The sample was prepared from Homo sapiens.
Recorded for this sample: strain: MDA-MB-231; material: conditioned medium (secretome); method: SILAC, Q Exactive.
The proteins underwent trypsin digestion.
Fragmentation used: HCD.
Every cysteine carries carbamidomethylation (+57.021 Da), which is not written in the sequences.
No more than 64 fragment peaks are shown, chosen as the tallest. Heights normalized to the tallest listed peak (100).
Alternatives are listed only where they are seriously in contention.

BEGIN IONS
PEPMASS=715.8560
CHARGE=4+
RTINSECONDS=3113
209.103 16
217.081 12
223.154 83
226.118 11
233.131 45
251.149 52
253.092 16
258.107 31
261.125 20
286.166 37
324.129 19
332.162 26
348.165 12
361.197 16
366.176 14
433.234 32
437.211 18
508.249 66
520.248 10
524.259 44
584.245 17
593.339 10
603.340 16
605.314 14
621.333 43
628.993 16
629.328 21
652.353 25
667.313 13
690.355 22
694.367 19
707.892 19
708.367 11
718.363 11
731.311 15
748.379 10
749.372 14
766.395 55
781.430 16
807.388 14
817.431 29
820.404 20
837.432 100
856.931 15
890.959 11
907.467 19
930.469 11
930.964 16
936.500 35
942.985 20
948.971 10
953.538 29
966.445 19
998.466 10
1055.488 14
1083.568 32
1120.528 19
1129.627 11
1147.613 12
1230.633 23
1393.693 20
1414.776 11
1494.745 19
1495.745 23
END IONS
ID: HIDAALSEENTGKTYFFVANKYWR
Confidence: 99%
Next best: nothing close
Mods: none | Molecular formula: C132H190N34O38 | Calculated mass: 2859.3980 Da | Precursor mass error: -1.1 ppm | Share of listed intensity explained: 57% | Cleavages seen: 18 of 23 | Protein: Interstitial collagenase (MMP1, P03956) | Location: 376-399 | Measured neutral mass: 2859.395 Da
Ion assignments: 361.20 y2; 524.26 y3; 652.35 y4; 766.40 y5; 837.43 y6; 936.50 y7; 1083.57 y8; 1230.63 y9; 1393.69 y10; 1494.75 y11; 890.96 y14^2; 1120.53 y18^2; 251.15 b2; 366.18 b3; 437.21 b4; 508.25 b5; 621.33 b6; 708.37 b7; 966.45 b9; 749.37 y5-NH3; 820.40 y6-NH3; 348.17 b3-H2O; 690.36 b7-H2O; 223.15 a2; 593.34 a6; 217.08 internal-SE; 258.11 internal-DAA; 1495.75 y11 iso1